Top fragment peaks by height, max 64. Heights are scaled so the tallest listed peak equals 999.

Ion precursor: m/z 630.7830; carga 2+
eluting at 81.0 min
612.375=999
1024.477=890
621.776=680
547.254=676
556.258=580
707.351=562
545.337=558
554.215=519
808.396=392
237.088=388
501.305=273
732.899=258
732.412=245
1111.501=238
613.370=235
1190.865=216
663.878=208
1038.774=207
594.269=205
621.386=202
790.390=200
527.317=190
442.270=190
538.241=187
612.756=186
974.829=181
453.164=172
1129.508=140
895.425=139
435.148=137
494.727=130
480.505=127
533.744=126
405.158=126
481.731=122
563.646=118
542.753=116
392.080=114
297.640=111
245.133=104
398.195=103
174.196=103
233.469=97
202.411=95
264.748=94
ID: MPEHVLTSESM
Conf.: 99%
Competing matches: -
Chemical formula: C52H85N13O19S2
Theoretical neutral mass: 1259.5526 Da
Precursor error: -0.9 ppm
Explained intensity: 52%
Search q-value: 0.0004
Organism: Homo sapiens
Stretches of unproven order: P2-V5
Ion assignments: 237.088 is y2; 297.640 is b5++; 405.158 is int TSES; 435.148 is y4-H2O; 453.164 is y4; 547.254 is b10-H2O++; 554.215 is y5; 556.258 is b10++; 594.269 is b5; 621.776 is precursor-H2O++; 707.351 is b6; 790.390 is b7-H2O; 808.396 is b7; 895.425 is b8; 1024.477 is b9; 1111.501 is b10; 1129.508 is y10

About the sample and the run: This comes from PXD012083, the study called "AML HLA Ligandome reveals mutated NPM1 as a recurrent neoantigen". Species sampled: Homo sapiens. The study profiles HLA class I and class II (HLA-DR) ligandomes of primary acute myeloid leukemia tumor samples and two AML cell lines to look for endogenous neoantigens from recurrent shared mutations such as NPM1. Thirteen patient PBMC samples were each measured three times with complementary acquisition methods on an Orbitrap Elite, and the cell lines were measured on a Fusion Lumos. Undigested sample; no protease applied. The method of fragmentation was CID.